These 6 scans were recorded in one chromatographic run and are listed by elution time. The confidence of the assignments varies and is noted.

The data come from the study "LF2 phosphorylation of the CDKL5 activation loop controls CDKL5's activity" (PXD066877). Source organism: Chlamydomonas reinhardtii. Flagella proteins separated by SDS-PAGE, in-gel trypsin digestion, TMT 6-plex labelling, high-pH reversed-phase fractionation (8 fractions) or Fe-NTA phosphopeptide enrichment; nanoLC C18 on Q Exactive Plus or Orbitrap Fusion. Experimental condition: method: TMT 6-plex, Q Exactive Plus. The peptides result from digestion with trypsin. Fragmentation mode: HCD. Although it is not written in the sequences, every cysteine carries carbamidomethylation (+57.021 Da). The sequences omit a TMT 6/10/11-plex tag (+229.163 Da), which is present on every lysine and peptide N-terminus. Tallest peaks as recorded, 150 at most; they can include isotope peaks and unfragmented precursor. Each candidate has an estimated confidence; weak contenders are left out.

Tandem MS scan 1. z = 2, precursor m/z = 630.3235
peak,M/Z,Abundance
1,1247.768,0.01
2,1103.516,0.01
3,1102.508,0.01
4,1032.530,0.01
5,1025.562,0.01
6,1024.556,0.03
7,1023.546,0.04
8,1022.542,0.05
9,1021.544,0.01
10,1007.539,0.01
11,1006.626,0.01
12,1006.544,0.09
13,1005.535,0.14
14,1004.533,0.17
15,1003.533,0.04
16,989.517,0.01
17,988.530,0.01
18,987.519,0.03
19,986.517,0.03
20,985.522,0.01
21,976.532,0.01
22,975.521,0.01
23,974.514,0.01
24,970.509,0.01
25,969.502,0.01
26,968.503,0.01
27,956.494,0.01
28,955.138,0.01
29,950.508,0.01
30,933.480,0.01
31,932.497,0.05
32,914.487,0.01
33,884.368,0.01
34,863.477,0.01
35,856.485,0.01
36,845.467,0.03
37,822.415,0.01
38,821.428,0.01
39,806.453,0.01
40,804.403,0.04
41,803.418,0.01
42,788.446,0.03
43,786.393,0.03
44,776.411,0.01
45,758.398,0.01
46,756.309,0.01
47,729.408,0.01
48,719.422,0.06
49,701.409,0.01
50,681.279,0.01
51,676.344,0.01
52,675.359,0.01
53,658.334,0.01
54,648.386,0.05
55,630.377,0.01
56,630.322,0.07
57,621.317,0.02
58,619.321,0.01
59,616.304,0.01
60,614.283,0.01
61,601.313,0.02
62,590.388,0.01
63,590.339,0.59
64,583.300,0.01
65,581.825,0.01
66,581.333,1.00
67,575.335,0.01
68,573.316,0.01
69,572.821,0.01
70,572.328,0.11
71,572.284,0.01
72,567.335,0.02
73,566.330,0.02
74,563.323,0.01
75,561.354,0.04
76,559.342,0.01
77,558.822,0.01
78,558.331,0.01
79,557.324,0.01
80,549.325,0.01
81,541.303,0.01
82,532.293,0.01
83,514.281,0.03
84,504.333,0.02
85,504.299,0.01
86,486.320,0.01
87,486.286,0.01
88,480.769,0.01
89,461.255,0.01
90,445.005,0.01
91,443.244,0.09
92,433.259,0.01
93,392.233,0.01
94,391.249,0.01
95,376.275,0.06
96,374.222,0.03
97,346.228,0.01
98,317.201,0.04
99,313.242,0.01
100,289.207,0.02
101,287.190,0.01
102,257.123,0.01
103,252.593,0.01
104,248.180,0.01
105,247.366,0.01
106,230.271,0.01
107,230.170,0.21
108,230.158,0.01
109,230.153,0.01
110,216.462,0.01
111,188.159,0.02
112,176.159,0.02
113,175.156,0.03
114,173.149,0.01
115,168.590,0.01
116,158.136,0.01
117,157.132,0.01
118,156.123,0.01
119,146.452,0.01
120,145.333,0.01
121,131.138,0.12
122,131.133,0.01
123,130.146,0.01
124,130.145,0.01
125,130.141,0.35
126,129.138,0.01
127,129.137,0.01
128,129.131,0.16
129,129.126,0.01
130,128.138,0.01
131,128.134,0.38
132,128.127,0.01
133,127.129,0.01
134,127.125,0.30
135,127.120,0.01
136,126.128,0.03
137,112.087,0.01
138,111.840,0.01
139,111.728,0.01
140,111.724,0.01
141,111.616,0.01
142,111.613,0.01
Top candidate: SGS[Phospho]ASGQK 85% / SGSAS[Phospho]GQK 10%
The doubt is over which residue is modified.
Explained intensity: 63%
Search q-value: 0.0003
Neutral mass: 1258.632 Da
Identified fragments (top candidate): 126.128 tag reporter; 127.120 tag reporter; 127.125 tag reporter; 127.129 tag reporter; 128.127 tag reporter; 128.134 tag reporter; 128.138 tag reporter; 129.126 tag reporter; 129.131 tag reporter; 129.137 tag reporter; 129.138 tag reporter; 130.141 tag reporter; 130.145 tag reporter; 130.146 tag reporter; 131.133 tag reporter; 131.138 tag reporter; 230.170 cleaved tag; 289.207 a1; 317.201 b1; 346.228 a2; 374.222 b2; 376.275 y1; 443.244 b3-H3PO4; 486.320 y2-H2O; 504.333 y2; 514.281 b4-H3PO4; 561.354 y3; 581.333 precursor-H3PO4++; 601.313 b5-H3PO4; 621.317 precursor-H2O++; 630.322 precursor++; 630.377 y4-H2O; 648.386 y4; 658.334 b6-H3PO4; 681.279 b5-H2O; 701.409 y5-H2O; 719.422 y5; 756.309 b6; 786.393 b7-H3PO4; 788.446 y6-H3PO4; 845.467 y7-H3PO4; 884.368 b7

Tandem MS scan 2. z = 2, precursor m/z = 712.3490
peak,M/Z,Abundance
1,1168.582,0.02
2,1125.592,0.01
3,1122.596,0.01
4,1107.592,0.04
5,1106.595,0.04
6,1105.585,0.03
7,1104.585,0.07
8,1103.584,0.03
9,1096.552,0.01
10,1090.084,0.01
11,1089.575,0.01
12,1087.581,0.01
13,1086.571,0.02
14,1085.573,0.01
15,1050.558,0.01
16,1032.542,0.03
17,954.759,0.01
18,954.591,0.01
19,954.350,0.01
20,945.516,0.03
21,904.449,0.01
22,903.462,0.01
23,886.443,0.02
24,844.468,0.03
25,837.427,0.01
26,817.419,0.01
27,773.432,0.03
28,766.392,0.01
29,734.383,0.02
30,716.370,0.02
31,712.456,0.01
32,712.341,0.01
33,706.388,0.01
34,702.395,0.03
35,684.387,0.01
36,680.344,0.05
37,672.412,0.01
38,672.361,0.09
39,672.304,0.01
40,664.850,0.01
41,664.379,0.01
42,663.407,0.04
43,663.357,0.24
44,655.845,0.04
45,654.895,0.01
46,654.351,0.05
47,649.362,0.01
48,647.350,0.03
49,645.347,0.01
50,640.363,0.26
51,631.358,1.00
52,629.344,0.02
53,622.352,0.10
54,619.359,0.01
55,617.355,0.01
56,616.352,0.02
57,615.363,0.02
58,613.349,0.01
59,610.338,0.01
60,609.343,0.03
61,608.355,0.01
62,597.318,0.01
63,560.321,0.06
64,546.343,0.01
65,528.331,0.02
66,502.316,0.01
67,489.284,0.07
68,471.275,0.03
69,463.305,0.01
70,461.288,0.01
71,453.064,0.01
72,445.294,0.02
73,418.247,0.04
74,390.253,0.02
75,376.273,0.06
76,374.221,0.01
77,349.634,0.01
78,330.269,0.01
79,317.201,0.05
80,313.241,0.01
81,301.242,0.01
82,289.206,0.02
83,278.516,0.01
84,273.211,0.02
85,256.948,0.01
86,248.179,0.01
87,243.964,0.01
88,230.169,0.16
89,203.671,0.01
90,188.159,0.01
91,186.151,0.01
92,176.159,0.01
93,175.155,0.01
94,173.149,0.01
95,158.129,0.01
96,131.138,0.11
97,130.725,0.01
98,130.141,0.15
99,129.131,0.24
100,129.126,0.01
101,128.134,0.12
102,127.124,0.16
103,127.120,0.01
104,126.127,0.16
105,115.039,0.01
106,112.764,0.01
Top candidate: STAASSM[Oxidation]S[Phospho]K 95%
Explained intensity: 44%
Neutral mass: 1422.683 Da
Identified fragments: 126.127 tag reporter; 127.120 tag reporter; 127.124 tag reporter; 128.134 tag reporter; 129.126 tag reporter; 129.131 tag reporter; 130.141 tag reporter; 131.138 tag reporter; 230.169 cleaved tag; 289.206 a1; 317.201 b1; 376.273 y1; 390.253 a2; 418.247 b2; 445.294 y2-H3PO4; 461.288 a3; 471.275 b3-H2O; 489.284 b3; 560.321 b4; 619.359 a5; 629.344 b5-H2O; 647.350 b5; 663.357 precursor-H3PO4++; 680.344 precursor-CH4SO++; 706.388 a6; 712.341 precursor++; 716.370 b6-H2O; 734.383 b6; 766.392 y5-H3PO4; 817.419 b7-CH4SO; 837.427 y6-H3PO4

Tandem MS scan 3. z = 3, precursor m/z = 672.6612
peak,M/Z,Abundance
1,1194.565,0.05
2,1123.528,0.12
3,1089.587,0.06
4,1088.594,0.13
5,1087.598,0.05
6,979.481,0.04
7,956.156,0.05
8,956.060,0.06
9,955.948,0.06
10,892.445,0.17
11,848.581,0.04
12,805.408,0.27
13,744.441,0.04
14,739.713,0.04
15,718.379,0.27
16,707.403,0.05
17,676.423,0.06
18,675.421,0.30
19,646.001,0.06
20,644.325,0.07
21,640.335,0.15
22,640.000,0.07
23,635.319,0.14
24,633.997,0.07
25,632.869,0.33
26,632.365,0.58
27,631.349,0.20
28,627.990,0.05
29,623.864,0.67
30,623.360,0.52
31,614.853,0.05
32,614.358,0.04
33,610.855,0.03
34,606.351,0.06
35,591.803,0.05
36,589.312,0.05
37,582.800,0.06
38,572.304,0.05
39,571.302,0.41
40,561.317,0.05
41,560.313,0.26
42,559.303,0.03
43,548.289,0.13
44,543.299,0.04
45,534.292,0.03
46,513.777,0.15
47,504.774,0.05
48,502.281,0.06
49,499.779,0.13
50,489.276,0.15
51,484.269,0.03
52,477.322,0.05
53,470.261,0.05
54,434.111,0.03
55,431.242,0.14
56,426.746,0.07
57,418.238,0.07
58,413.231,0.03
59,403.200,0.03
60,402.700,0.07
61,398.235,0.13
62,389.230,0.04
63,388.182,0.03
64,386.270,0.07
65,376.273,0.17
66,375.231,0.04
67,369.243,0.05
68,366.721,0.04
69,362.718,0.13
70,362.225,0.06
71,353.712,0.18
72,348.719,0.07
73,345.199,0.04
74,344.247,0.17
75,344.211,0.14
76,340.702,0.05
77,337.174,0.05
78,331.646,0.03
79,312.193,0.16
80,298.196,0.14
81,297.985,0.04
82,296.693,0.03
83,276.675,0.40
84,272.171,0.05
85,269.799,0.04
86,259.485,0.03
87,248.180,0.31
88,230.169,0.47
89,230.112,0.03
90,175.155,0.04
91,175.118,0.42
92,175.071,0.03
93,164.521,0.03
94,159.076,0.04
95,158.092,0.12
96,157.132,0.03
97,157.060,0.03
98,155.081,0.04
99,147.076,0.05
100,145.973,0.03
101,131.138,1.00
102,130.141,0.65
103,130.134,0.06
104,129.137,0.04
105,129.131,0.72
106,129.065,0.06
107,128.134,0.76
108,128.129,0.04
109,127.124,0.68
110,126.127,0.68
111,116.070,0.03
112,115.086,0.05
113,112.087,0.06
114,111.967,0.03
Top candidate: RPS[Phospho]ATAGSSSSSAAAATAR 98%
Explained intensity: 55%
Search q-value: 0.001
Neutral mass: 2014.962 Da
Identified fragments: 112.087 Imm-R-NH3; 126.127 tag reporter; 127.124 tag reporter; 128.129 tag reporter; 128.134 tag reporter; 129.131 tag reporter; 129.137 tag reporter; 130.134 tag reporter; 130.141 tag reporter; 131.138 tag reporter; 158.092 y1-NH3; 175.118 y1; 230.112 int. TAG; 230.169 cleaved tag; 276.675 b3-H3PO4++; 312.193 b4-H3PO4++; 362.718 b5-H3PO4++; 386.270 b1; 398.235 b6-H3PO4++; 402.700 b5-H2O++; 403.200 b5-H2O++ isotope; 418.238 y4; 426.746 b7-H3PO4++; 470.261 b8-H3PO4++; 489.276 y5; 513.777 b9-H3PO4++; 560.313 y6; 561.317 y6 isotope; 631.349 y7; 640.000 precursor-H3PO4+++; 640.335 precursor-H3PO4+++ isotope; 644.325 b12-H3PO4++; 718.379 y8; 805.408 y9; 892.445 y10; 979.481 y11; 1123.528 y13; 1194.565 y14

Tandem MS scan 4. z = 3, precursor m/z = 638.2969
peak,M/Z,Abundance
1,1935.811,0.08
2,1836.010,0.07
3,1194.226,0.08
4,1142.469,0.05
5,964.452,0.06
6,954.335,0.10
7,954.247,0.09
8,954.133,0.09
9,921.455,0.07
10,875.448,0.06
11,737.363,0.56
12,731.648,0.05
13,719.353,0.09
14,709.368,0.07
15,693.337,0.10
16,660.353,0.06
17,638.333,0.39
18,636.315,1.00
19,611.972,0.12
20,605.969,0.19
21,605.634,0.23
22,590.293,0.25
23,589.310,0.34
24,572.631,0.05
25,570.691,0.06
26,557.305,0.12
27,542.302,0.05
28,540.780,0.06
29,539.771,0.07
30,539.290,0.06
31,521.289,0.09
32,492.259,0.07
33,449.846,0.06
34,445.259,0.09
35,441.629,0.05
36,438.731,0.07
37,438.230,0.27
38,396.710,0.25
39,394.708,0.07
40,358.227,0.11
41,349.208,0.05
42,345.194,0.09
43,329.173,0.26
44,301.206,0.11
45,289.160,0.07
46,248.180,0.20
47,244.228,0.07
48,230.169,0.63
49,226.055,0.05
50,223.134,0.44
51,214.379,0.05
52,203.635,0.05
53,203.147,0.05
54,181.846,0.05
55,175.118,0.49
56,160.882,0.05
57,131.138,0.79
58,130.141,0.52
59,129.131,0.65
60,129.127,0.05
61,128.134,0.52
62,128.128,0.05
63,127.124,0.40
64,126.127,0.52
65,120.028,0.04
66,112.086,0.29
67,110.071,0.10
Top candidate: AGYDTPPSGT[Phospho]PDGGRR 75% / AGYDTPPS[Phospho]GTPDGGRR 25%
The doubt is over which residue is modified.
Neutral mass: 1911.869 Da
Identified fragments (top candidate): 112.086 Imm-R-NH3; 126.127 tag reporter; 127.124 tag reporter; 128.128 tag reporter; 128.134 tag reporter; 129.127 tag reporter; 129.131 tag reporter; 130.141 tag reporter; 131.138 tag reporter; 175.118 y1; 223.134 y4++; 230.169 cleaved tag; 301.206 b1; 329.173 y6++; 358.227 b2; 445.259 y4; 521.289 b3; 539.771 y11-H3PO4++; 590.293 y12-H3PO4++; 605.634 precursor-H3PO4+++; 605.969 precursor-H3PO4+++ isotope; 636.315 b4; 709.368 a5; 719.353 b5-H2O; 737.363 b5

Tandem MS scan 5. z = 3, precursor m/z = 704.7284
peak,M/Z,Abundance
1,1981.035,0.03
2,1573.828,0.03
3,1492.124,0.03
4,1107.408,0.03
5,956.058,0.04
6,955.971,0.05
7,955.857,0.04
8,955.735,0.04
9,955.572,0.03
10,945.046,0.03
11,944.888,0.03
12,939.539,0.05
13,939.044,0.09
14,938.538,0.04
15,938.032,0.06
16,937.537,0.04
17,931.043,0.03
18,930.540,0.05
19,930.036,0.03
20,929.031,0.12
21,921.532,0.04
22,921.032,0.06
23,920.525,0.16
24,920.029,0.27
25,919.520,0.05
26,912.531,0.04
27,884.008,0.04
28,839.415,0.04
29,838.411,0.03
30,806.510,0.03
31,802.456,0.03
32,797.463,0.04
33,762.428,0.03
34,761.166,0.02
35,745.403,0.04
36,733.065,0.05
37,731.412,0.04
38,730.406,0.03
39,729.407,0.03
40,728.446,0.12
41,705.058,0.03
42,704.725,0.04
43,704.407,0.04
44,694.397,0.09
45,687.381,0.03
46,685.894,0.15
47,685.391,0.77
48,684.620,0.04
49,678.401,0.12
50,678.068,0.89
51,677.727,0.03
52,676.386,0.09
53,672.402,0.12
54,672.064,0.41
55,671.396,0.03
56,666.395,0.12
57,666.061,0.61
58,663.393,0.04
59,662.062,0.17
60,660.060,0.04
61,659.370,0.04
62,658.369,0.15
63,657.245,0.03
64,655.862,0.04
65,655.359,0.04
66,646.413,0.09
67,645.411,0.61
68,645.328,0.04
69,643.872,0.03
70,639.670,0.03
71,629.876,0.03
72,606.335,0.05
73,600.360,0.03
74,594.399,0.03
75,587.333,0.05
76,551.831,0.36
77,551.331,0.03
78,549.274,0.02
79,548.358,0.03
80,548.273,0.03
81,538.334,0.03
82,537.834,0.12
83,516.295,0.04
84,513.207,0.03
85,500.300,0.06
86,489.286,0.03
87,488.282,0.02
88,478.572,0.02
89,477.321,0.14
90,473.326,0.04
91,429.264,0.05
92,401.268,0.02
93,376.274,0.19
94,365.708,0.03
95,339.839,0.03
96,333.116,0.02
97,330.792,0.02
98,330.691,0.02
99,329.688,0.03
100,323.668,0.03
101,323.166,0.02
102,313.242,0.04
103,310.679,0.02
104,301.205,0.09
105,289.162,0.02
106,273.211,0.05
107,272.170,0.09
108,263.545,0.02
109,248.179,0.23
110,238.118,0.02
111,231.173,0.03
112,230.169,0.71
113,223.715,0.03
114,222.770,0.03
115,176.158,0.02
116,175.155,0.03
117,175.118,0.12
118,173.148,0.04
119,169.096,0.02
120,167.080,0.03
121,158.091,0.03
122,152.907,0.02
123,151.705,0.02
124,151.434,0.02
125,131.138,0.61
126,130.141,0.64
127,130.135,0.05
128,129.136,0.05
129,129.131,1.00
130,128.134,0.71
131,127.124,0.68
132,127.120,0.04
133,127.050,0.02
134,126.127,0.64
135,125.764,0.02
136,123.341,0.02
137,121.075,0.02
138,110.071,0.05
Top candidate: AGAAGTSKPST[Phospho]PATK 98%
Explained intensity: 59%
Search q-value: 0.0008
Neutral mass: 2111.163 Da
Identified fragments: 126.127 tag reporter; 127.120 tag reporter; 127.124 tag reporter; 128.134 tag reporter; 129.131 tag reporter; 129.136 tag reporter; 130.135 tag reporter; 130.141 tag reporter; 131.138 tag reporter; 230.169 cleaved tag; 231.173 cleaved tag isotope; 273.211 a1; 301.205 b1; 376.274 y1; 401.268 a3; 429.264 b3; 477.321 y2; 500.300 b4; 548.358 y3; 551.831 b8++; 600.360 b9++; 643.872 b10++; 645.411 y4; 646.413 y4 isotope; 658.369 b6; 659.370 b6 isotope; 672.064 precursor-H3PO4+++; 672.402 precursor-H3PO4+++ isotope; 685.391 b11-H3PO4++; 685.894 b11-H3PO4++ isotope; 704.725 precursor+++; 705.058 precursor+++ isotope; 728.446 y5-H3PO4; 745.403 b7; 912.531 y7-H3PO4

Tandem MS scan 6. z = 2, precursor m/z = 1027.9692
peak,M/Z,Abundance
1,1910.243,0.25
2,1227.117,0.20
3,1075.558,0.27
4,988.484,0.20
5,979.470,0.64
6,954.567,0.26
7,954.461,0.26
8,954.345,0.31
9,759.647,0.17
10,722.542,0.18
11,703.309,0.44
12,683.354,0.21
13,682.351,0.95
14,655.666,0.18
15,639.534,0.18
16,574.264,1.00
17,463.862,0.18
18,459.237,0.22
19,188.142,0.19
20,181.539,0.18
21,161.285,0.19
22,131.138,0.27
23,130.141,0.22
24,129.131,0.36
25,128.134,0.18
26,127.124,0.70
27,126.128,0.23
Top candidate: GGDDEPTPPPT[Phospho]PPPESR 55% / GGDDEPT[Phospho]PPPTPPPESR 35%
The doubt is over which residue is modified.
Neutral mass: 2053.924 Da
Identified fragments (top candidate): 126.128 tag reporter; 127.124 tag reporter; 128.134 tag reporter; 129.131 tag reporter; 130.141 tag reporter; 131.138 tag reporter; 459.237 b3; 574.264 b4; 682.351 y6; 683.354 y6 isotope; 703.309 b5